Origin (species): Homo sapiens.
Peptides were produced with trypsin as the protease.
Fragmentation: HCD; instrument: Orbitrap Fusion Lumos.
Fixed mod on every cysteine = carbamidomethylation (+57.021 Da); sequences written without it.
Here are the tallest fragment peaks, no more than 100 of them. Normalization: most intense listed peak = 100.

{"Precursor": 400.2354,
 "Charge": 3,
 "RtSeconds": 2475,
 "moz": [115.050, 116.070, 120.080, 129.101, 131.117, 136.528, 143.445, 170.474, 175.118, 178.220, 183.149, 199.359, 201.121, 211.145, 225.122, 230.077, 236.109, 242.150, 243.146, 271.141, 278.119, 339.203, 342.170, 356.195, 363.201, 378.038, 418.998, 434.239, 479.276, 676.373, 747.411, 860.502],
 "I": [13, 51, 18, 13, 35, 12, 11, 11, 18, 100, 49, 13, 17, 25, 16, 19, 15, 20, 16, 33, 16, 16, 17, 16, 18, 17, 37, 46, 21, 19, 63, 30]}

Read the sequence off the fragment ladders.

Charge 3+ and m/z 400.2354 put the neutral mass of the precursor at 1197.684 Da.

Stepping through the y ions from the C-terminus, beginning from water plus a proton (19.018):
y1 175.118: +156.100 = R
y3 363.201: +188.083 = a gap that fits S + T (order open)
y4 434.239: +71.038 = A
y 676.373: +242.134 = a gap that fits E + L/I, or K + N (order open)
y 747.411: +71.038 = A
y 860.502: +113.091 = L/I
Delta (MH+ - last y): 338.19 = a gap of unknown composition

b series from the N-terminal end, starting value H+ (1.007):
b2 242.150: +241.143 = a gap that fits L/I + Q (order open)
b3 339.203: +97.053 = P

Sequence with mass gaps: [241.143 Da]PLA[242.134 Da]A[188.083 Da]R. L = Leu or Ile.

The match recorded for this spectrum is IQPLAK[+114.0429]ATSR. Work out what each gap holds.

Gap 241.143 -> IQ (241.143)
Gap 242.134 -> K[+114.0429] (242.138)
Gap 188.083 -> TS (188.080)
Calculated mass 1197.683 Da; observed 1197.684 Da.

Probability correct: 99%
Marked peaks: y1+ (175.118); b2-NH3+ (225.122); b2+ (242.150); b3+ (339.203); y3+ (363.201); y4+ (434.239); y8++ (479.276); y5+ (676.373); y6+ (747.411); y7+ (860.502)